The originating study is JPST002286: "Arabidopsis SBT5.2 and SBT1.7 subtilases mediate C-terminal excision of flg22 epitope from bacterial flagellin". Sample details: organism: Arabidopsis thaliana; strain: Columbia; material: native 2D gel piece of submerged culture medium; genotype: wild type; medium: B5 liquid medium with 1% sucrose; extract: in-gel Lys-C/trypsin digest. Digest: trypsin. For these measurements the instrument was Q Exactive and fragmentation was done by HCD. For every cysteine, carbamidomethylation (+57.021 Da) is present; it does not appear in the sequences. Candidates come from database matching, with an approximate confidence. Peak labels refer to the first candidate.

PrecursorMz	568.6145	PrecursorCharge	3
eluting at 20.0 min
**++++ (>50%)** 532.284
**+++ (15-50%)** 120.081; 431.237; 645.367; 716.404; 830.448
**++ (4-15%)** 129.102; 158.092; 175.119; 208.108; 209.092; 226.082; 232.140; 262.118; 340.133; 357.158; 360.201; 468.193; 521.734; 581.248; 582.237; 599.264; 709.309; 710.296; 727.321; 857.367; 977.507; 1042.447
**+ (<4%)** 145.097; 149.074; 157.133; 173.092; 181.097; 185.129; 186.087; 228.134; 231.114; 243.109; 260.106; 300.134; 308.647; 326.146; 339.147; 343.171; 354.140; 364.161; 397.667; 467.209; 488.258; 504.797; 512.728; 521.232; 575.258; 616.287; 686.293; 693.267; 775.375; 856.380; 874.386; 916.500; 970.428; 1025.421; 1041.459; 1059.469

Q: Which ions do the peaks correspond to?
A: 175.119 y1; 232.140 y2; 360.201 y3; 431.237 y4; 532.284 y5; 645.367 y6; 716.404 y7; 830.448 y8; 977.507 y9; 357.158 b3; 599.264 b5; 727.321 b6; 874.386 b7; 1059.469 b9; 158.092 y1-NH3; 343.171 y3-NH3; 208.108 b2-H2O; 209.092 b2-NH3; 339.147 b3-H2O; 340.133 b3-NH3; 467.209 b4-H2O; 468.193 b4-NH3; 581.248 b5-H2O; 582.237 b5-NH3; 709.309 b6-H2O; 710.296 b6-NH3; 856.380 b7-H2O; 857.367 b7-NH3; 970.428 b8-H2O; 1041.459 b9-H2O; 1042.447 b9-NH3; 145.097 internal-TA-CO; 157.133 internal-AI-CO; 173.092 internal-TA; 185.129 internal-AI; 186.087 internal-NA; 243.109 internal-QN; 260.106 internal-MQ; 262.118 internal-FN; 120.081 imm F

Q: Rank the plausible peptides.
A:
1. QPMQNQFNAITAQGR [high, 99%]

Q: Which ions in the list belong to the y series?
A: y1, y2, y3, y4, y5, y6, y7, y8 and y9.